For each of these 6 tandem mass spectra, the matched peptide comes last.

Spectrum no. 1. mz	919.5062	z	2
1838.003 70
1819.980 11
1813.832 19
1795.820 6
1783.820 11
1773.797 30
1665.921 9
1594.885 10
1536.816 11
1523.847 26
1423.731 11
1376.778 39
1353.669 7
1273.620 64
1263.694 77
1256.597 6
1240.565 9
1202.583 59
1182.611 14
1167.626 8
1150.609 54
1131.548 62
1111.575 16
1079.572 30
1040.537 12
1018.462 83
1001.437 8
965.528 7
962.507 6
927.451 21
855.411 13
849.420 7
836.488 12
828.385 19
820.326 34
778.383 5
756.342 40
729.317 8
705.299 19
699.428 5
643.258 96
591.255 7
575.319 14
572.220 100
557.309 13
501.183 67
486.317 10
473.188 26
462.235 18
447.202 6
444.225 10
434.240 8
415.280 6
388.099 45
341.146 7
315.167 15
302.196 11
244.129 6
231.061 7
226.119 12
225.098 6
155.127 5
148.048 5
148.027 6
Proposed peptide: ATAAFILANEHNVALFK(+8) (99%)
Molecular formula: C79[13C]6H132N20[15N]2O23 | Bond coverage: 14 of 16 | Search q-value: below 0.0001 | Protein: Importin-5 (IPO5, O00410) | Organism: Homo sapiens
Peak annotations:
1838.003 70 (p)
1819.980 11 (n/a)
1813.832 19 (n/a)
1795.820 6 (n/a)
1783.820 11 (n/a)
1773.797 30 (n/a)
1665.921 9 (y15)
1594.885 10 (y14)
1536.816 11 (b15)
1523.847 26 (y13)
1423.731 11 (b14)
1376.778 39 (y12)
1353.669 7 (n/a)
1273.620 64 (n/a)
1263.694 77 (y11)
1256.597 6 (n/a)
1240.565 9 (n/a)
1202.583 59 (n/a)
1182.611 14 (n/a)
1167.626 8 (n/a)
1150.609 54 (y10)
1131.548 62 (n/a)
1111.575 16 (n/a)
1079.572 30 (y9)
1040.537 12 (n/a)
1018.462 83 (n/a)
1001.437 8 (n/a)
965.528 7 (y8)
962.507 6 (n/a)
927.451 21 (n/a)
855.411 13 (n/a)
849.420 7 (n/a)
836.488 12 (y7)
828.385 19 (n/a)
820.326 34 (n/a)
778.383 5 (n/a)
756.342 40 (n/a)
729.317 8 (n/a)
705.299 19 (n/a)
699.428 5 (y6)
643.258 96 (n/a)
591.255 7 (n/a)
575.319 14 (b6)
572.220 100 (n/a)
557.309 13 (b6-H2O)
501.183 67 (n/a)
486.317 10 (y4)
473.188 26 (n/a)
462.235 18 (b5)
447.202 6 (n/a)
444.225 10 (b5-H2O)
434.240 8 (a5)
415.280 6 (y3)
388.099 45 (n/a)
341.146 7 (n/a)
315.167 15 (b4)
302.196 11 (y2)
244.129 6 (b3)
231.061 7 (n/a)
226.119 12 (b3-H2O)
225.098 6 (n/a)
155.127 5 (y1)
148.048 5 (n/a)
148.027 6 (n/a)

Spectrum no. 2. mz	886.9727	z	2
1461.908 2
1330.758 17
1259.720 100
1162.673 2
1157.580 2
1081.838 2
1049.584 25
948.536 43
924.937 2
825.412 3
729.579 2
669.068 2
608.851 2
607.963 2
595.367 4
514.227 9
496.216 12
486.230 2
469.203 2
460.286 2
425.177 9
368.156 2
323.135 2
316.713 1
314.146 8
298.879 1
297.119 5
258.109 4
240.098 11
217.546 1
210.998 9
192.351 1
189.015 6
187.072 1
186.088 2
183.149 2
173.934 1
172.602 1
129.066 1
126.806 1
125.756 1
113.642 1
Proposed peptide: EQGQAPITPQQGQALAK(+8) (90%)
Molecular formula: C69[13C]6H125N21[15N]2O26 | Bond coverage: 7 of 16 | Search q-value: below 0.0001 | Protein: Rho-related GTP-binding protein RhoG (RHOG, P84095) | Organism: Homo sapiens
Peak annotations:
1461.908 2 (n/a)
1330.758 17 (y13)
1259.720 100 (y12)
1162.673 2 (y11)
1157.580 2 (n/a)
1081.838 2 (n/a)
1049.584 25 (y10)
948.536 43 (y9)
924.937 2 (n/a)
825.412 3 (b8)
729.579 2 (n/a)
669.068 2 (n/a)
608.851 2 (n/a)
607.963 2 (n/a)
595.367 4 (y6)
514.227 9 (b5)
496.216 12 (b5-H2O)
486.230 2 (a5)
469.203 2 (n/a)
460.286 2 (n/a)
425.177 9 (b4-H2O)
368.156 2 (n/a)
323.135 2 (n/a)
316.713 1 (n/a)
314.146 8 (internal QGQ)
298.879 1 (n/a)
297.119 5 (b3-H2O)
258.109 4 (b2)
240.098 11 (b2-H2O)
217.546 1 (n/a)
210.998 9 (n/a)
192.351 1 (n/a)
189.015 6 (n/a)
187.072 1 (n/a)
186.088 2 (internal QG)
183.149 2 (n/a)
173.934 1 (n/a)
172.602 1 (n/a)
129.066 1 (n/a)
126.806 1 (n/a)
125.756 1 (n/a)
113.642 1 (n/a)

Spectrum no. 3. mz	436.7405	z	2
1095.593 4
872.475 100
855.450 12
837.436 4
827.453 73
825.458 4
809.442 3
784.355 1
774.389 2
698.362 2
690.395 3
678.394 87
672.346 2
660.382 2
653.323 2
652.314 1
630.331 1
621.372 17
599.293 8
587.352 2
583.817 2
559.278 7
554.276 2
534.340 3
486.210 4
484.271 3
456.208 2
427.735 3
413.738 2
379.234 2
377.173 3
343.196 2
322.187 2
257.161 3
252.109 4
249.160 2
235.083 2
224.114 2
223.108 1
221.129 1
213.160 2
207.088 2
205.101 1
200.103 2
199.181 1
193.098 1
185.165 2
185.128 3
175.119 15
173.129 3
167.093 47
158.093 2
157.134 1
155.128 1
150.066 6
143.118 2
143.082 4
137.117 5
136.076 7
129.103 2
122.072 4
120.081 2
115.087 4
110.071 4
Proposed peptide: H(cam)GSFLVR (85%); or (cam)-HGSFLVR (5%)
The doubt is over which residue is modified.
Molecular formula: C39H61N13O10 | Bond coverage: 6 of 6 | Protein: Tyrosine-protein phosphatase non-receptor type 11 (PTPN11, Q06124) | Organism: Homo sapiens
Peak annotations under the best match:
1095.593 4 (n/a)
872.475 100 (p)
855.450 12 (n/a)
837.436 4 (n/a)
827.453 73 (n/a)
825.458 4 (n/a)
809.442 3 (n/a)
784.355 1 (n/a)
774.389 2 (n/a)
698.362 2 (b6)
690.395 3 (n/a)
678.394 87 (y6)
672.346 2 (n/a)
660.382 2 (y6-H2O)
653.323 2 (n/a)
652.314 1 (n/a)
630.331 1 (n/a)
621.372 17 (y5)
599.293 8 (b5)
587.352 2 (n/a)
583.817 2 (n/a)
559.278 7 (n/a)
554.276 2 (n/a)
534.340 3 (y4)
486.210 4 (b4)
484.271 3 (n/a)
456.208 2 (n/a)
427.735 3 (p-H2O++)
413.738 2 (n/a)
379.234 2 (n/a)
377.173 3 (n/a)
343.196 2 (n/a)
322.187 2 (n/a)
257.161 3 (y2-NH3)
252.109 4 (b2)
249.160 2 (n/a)
235.083 2 (n/a)
224.114 2 (a2)
223.108 1 (n/a)
221.129 1 (n/a)
213.160 2 (internal LV)
207.088 2 (n/a)
205.101 1 (n/a)
200.103 2 (n/a)
199.181 1 (n/a)
193.098 1 (n/a)
185.165 2 (internal LV-CO)
185.128 3 (n/a)
175.119 15 (y1)
173.129 3 (n/a)
167.093 47 (a1)
158.093 2 (y1-NH3)
157.134 1 (n/a)
155.128 1 (n/a)
150.066 6 (n/a)
143.118 2 (n/a)
143.082 4 (n/a)
137.117 5 (n/a)
136.076 7 (n/a)
129.103 2 (n/a)
122.072 4 (n/a)
120.081 2 (imm. F)
115.087 4 (n/a)
110.071 4 (imm. H)

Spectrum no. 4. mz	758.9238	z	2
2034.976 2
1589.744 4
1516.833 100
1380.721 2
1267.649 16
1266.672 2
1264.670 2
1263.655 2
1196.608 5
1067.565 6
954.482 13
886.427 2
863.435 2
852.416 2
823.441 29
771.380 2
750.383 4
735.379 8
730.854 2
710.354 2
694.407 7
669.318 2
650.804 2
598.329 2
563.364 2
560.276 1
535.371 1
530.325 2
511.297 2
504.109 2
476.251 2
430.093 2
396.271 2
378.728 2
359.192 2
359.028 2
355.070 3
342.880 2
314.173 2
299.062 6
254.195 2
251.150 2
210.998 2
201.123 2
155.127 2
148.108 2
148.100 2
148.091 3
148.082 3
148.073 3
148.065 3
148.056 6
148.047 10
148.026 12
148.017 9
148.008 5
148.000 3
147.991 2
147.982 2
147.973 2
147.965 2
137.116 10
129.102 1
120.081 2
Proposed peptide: K(+8)IAELMPGASGAEVK(+8) (99%)
Molecular formula: C53[13C]12H113N13[15N]4O21S | Bond coverage: 10 of 14 | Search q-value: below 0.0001 | Protein: 26S proteasome regulatory subunit 8 (PSMC5, P62195) | Organism: Homo sapiens
Peak annotations:
2034.976 2 (n/a)
1589.744 4 (n/a)
1516.833 100 (p)
1380.721 2 (y14)
1267.649 16 (y13)
1266.672 2 (n/a)
1264.670 2 (n/a)
1263.655 2 (b13)
1196.608 5 (y12)
1067.565 6 (y11)
954.482 13 (y10)
886.427 2 (n/a)
863.435 2 (n/a)
852.416 2 (n/a)
823.441 29 (y9)
771.380 2 (n/a)
750.383 4 (n/a)
735.379 8 (n/a)
730.854 2 (n/a)
710.354 2 (n/a)
694.407 7 (b6)
669.318 2 (n/a)
650.804 2 (n/a)
598.329 2 (y6)
563.364 2 (b5)
560.276 1 (n/a)
535.371 1 (a5)
530.325 2 (n/a)
511.297 2 (y5)
504.109 2 (n/a)
476.251 2 (n/a)
430.093 2 (n/a)
396.271 2 (n/a)
378.728 2 (n/a)
359.192 2 (n/a)
359.028 2 (n/a)
355.070 3 (n/a)
342.880 2 (n/a)
314.173 2 (internal IAE)
299.062 6 (n/a)
254.195 2 (y2)
251.150 2 (n/a)
210.998 2 (n/a)
201.123 2 (n/a)
155.127 2 (y1)
148.108 2 (n/a)
148.100 2 (n/a)
148.091 3 (n/a)
148.082 3 (n/a)
148.073 3 (n/a)
148.065 3 (n/a)
148.056 6 (n/a)
148.047 10 (n/a)
148.026 12 (n/a)
148.017 9 (n/a)
148.008 5 (n/a)
148.000 3 (n/a)
147.991 2 (n/a)
147.982 2 (n/a)
147.973 2 (n/a)
147.965 2 (n/a)
137.116 10 (y1-H2O)
129.102 1 (n/a)
120.081 2 (n/a)

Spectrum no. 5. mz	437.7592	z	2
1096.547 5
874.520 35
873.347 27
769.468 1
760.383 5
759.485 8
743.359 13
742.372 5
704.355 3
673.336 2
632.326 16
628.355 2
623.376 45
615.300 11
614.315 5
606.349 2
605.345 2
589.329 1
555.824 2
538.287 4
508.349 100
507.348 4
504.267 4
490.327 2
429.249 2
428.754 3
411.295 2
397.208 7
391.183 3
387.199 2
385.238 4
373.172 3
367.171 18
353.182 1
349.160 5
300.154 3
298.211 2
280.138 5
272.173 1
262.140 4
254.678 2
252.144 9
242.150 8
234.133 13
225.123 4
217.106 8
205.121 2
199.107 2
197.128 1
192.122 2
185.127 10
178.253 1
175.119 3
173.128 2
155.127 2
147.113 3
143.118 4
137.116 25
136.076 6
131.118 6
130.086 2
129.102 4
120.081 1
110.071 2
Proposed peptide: DK(+8)DPILR(+10) (99%)
Molecular formula: C25[13C]12H65N5[15N]6O12 | Bond coverage: 6 of 6 | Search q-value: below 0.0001 | Protein: 26S proteasome non-ATPase regulatory subunit 1 (PSMD1, Q99460) | Organism: Homo sapiens
Peak annotations:
1096.547 5 (n/a)
874.520 35 (n/a)
873.347 27 (n/a)
769.468 1 (n/a)
760.383 5 (n/a)
759.485 8 (y6)
743.359 13 (n/a)
742.372 5 (n/a)
704.355 3 (n/a)
673.336 2 (n/a)
632.326 16 (n/a)
628.355 2 (n/a)
623.376 45 (y5)
615.300 11 (n/a)
614.315 5 (n/a)
606.349 2 (y5-NH3)
605.345 2 (n/a)
589.329 1 (n/a)
555.824 2 (n/a)
538.287 4 (n/a)
508.349 100 (y4)
507.348 4 (n/a)
504.267 4 (n/a)
490.327 2 (n/a)
429.249 2 (p-NH3++)
428.754 3 (p-H2O++)
411.295 2 (y3)
397.208 7 (n/a)
391.183 3 (n/a)
387.199 2 (n/a)
385.238 4 (n/a)
373.172 3 (n/a)
367.171 18 (b3)
353.182 1 (n/a)
349.160 5 (b3-H2O)
300.154 3 (n/a)
298.211 2 (y2)
280.138 5 (n/a)
272.173 1 (n/a)
262.140 4 (n/a)
254.678 2 (y4++)
252.144 9 (b2)
242.150 8 (n/a)
234.133 13 (b2-H2O)
225.123 4 (n/a)
217.106 8 (n/a)
205.121 2 (n/a)
199.107 2 (n/a)
197.128 1 (n/a)
192.122 2 (n/a)
185.127 10 (y1)
178.253 1 (n/a)
175.119 3 (n/a)
173.128 2 (n/a)
155.127 2 (n/a)
147.113 3 (n/a)
143.118 4 (n/a)
137.116 25 (n/a)
136.076 6 (n/a)
131.118 6 (n/a)
130.086 2 (n/a)
129.102 4 (n/a)
120.081 1 (n/a)
110.071 2 (n/a)

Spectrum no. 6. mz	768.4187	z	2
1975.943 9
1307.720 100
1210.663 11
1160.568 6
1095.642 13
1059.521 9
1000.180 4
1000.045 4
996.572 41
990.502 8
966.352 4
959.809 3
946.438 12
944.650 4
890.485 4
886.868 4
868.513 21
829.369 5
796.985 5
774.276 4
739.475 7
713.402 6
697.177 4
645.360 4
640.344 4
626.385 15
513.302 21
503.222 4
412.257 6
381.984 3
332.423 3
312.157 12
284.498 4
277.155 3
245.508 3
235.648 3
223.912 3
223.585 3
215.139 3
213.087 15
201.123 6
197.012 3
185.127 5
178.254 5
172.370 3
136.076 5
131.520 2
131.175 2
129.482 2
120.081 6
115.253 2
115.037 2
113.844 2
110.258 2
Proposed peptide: DLPDVQELITQVR(+10) (99%)
Molecular formula: C60[13C]6H112N14[15N]4O23 | Bond coverage: 10 of 12 | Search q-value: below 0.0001 | Protein: Signal recognition particle subunit SRP68 (SRP68, Q9UHB9) | Organism: Homo sapiens
Peak annotations:
1975.943 9 (n/a)
1307.720 100 (y11)
1210.663 11 (y10)
1160.568 6 (n/a)
1095.642 13 (y9)
1059.521 9 (n/a)
1000.180 4 (n/a)
1000.045 4 (n/a)
996.572 41 (y8)
990.502 8 (n/a)
966.352 4 (n/a)
959.809 3 (n/a)
946.438 12 (n/a)
944.650 4 (n/a)
890.485 4 (n/a)
886.868 4 (n/a)
868.513 21 (y7)
829.369 5 (n/a)
796.985 5 (n/a)
774.276 4 (n/a)
739.475 7 (y6)
713.402 6 (n/a)
697.177 4 (n/a)
645.360 4 (y11-H2O++)
640.344 4 (n/a)
626.385 15 (y5)
513.302 21 (y4)
503.222 4 (n/a)
412.257 6 (y3)
381.984 3 (n/a)
332.423 3 (n/a)
312.157 12 (internal PDV)
284.498 4 (n/a)
277.155 3 (n/a)
245.508 3 (n/a)
235.648 3 (n/a)
223.912 3 (n/a)
223.585 3 (n/a)
215.139 3 (internal IT)
213.087 15 (internal PD)
201.123 6 (a2)
197.012 3 (n/a)
185.127 5 (y1)
178.254 5 (n/a)
172.370 3 (n/a)
136.076 5 (n/a)
131.520 2 (n/a)
131.175 2 (n/a)
129.482 2 (n/a)
120.081 6 (n/a)
115.253 2 (n/a)
115.037 2 (n/a)
113.844 2 (n/a)
110.258 2 (n/a)

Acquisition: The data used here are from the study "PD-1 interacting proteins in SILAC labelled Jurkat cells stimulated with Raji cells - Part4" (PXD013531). organism=Homo sapiens. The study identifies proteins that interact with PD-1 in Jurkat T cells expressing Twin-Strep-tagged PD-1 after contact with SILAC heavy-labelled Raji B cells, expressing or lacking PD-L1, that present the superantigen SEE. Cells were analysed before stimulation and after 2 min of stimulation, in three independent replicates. Protein cleavage by trypsin. Mass spectrometer: Orbitrap Fusion Lumos. Charge deconvolution was applied to those fragments whose charge was readable.